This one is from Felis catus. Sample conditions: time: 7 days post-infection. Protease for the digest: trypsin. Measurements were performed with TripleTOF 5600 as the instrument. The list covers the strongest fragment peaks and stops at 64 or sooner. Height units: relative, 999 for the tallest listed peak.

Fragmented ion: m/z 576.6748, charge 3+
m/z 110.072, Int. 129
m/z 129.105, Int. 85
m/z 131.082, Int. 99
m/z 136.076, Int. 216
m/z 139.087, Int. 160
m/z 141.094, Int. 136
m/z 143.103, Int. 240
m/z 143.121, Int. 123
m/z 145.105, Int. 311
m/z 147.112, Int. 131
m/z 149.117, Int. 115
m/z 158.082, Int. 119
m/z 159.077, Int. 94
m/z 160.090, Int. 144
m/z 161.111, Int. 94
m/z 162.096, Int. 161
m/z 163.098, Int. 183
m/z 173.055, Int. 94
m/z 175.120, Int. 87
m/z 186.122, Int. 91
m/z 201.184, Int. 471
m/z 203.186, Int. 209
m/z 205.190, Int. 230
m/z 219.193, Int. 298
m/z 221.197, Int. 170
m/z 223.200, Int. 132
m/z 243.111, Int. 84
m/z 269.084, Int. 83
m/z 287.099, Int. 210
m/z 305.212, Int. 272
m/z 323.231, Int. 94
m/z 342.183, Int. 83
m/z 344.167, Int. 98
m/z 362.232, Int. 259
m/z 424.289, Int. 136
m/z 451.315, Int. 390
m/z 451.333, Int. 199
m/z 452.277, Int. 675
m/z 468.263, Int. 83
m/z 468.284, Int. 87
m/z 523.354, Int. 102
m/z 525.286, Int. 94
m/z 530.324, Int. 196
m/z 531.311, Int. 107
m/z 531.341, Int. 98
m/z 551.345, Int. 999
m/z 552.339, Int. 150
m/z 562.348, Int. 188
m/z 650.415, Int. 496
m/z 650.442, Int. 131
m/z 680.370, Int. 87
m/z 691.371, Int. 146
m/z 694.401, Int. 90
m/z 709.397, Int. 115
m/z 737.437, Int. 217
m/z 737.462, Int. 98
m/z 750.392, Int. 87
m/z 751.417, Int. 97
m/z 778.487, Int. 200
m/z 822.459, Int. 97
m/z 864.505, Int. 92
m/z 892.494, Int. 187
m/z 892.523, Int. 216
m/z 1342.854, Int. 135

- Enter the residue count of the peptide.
  10 residues in total.

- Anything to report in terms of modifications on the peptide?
  Yes. To report: an iTRAQ 8-plex tag on the N-terminus and an iTRAQ 8-plex tag on K10.

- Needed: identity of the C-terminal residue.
  K, lysine.

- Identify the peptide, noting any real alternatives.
  * (+304.21)-FVVQNVSAQK(+304.21) [99%]

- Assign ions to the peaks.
  - 305.212: tag ion
- 424.289: a1
- 451.315: y1
- 452.277: b1
- 523.354: a2
- 551.345: b2
- 562.348: y2-17
- 650.415: b3
- 737.437: y4
- 864.505: precursor^2
- 892.523: b5

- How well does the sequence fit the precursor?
  m/z (calc) = 576.6803; error = -9.6 ppm.

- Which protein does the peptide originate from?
  Heat shock protein 105 kDa (HSPA4L, A0ABI7YCK3), residues 483 to 492.

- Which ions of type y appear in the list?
  y1 and y4.